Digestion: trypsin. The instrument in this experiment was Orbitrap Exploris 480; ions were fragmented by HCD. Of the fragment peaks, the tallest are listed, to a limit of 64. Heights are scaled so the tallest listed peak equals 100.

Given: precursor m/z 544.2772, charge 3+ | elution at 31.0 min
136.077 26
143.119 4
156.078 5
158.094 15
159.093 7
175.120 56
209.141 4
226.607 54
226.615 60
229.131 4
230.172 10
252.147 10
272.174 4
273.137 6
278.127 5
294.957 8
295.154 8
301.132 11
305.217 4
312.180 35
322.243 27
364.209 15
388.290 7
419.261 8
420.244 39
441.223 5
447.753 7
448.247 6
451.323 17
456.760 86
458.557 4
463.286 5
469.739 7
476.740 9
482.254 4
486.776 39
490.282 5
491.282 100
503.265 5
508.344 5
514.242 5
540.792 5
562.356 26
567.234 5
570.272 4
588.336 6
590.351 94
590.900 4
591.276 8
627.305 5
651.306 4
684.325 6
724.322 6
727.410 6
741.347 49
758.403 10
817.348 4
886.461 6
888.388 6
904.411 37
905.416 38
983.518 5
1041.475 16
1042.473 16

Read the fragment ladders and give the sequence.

The precursor's neutral mass is 1629.810 Da, given m/z 544.2772 and charge 3+.

y ladder as read from the C-terminus, with water plus a proton (19.018) as the base:
y1 175.120: +156.102 = R
y2 312.180: +137.060 = H
y3 441.223: +129.043 = E
y4 627.305: +186.082 = W
y5 684.325: +57.020 = G
y6 741.347: +57.022 = G
y7 904.411: +163.064 = Y
y8 1041.475: +137.064 = H
Subtracting the last y ion from MH+: 589.34 = a gap that may be E + R, or V + W, after taking off the terminal +304.21 (this step gives no order)

The b ions, taken from the N-terminus, build up from a proton (1.007):
b1 420.244: +419.237 = D with the terminal +304.21
b2 491.282: +71.038 = A
b3 590.351: +99.069 = V
b4 727.410: +137.059 = H

Record: peptide (+304.21)-DAVHYGGWEHR, matched; mass 1629.797 Da, calculated.

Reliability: firm
Ions assigned: 136.077 [immonium Y], 158.094 [y1-NH3], 159.093 [immonium W], 175.120 [y1], 273.137 [int(HY-CO)], 295.154 [y2-NH3], 301.132 [int(HY)], 305.217 [whole tag], 312.180 [y2], 364.209 [b4^2], 420.244 [b1], 441.223 [y3], 463.286 [a2], 491.282 [b2], 562.356 [a3], 590.351 [b3], 627.305 [y4], 684.325 [y5], 724.322 [y6-NH3], 727.410 [b4], 741.347 [y6], 904.411 [y7], 905.416 [y7+i], 1041.475 [y8], 1042.473 [y8+i]